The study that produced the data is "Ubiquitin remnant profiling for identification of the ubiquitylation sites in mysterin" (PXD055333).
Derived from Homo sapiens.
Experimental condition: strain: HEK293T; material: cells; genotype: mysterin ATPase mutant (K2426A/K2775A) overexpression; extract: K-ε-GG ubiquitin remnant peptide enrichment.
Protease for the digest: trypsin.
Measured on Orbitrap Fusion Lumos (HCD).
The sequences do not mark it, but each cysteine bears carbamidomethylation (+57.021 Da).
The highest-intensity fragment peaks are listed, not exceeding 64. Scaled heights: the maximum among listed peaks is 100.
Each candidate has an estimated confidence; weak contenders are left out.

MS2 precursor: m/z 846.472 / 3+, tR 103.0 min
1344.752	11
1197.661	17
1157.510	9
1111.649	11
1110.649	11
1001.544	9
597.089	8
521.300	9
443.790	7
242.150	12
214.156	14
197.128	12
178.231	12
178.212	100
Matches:
#1 QIPVVGSVLNWFSPVQALQK[GG]GR, possible
Annotation: 1110.649 y9; 1197.661 y10 +S; 1344.752 y11 +F; 242.150 b2 +QI; 214.156 a2; 1111.649 y9 iso1